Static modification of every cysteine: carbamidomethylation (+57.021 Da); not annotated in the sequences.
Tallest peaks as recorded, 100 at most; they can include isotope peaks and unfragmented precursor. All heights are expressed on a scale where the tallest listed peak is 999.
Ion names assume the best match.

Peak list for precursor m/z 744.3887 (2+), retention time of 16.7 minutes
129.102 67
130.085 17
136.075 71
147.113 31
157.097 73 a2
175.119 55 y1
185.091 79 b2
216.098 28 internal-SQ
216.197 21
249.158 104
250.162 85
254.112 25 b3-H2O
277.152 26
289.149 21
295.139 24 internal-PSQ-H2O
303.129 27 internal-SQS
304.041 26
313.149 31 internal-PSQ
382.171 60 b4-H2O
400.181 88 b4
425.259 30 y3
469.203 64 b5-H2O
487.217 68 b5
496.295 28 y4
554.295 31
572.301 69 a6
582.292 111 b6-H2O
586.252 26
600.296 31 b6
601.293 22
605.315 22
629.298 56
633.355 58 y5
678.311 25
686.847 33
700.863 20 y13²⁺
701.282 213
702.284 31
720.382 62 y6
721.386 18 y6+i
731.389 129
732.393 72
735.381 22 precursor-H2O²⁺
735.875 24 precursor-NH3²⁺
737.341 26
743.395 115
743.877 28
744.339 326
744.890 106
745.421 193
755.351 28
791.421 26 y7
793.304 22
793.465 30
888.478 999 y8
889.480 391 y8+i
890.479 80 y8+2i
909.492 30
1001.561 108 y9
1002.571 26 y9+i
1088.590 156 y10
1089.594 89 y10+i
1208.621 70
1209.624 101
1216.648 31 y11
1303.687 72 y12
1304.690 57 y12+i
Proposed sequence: SPSQSLPASHAHLR, 0.99
Mods: none | Error: -0.8 ppm | Intensity explained: 59% | Backbone bonds with an ion: 12 of 13 | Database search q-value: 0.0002 | Taxon: Homo sapiens | Observed mass: 1486.763 Da | Termini: one end was not made by the enzyme

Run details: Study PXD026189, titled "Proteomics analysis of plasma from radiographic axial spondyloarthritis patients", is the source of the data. Sample from Homo sapiens. Sample details: material: depleted plasma; treatment: adalimumab; clinical group: axial spondyloarthritis, responder. Enzymatic digestion was performed using trypsin. Mass spectrometer: Q Exactive HF.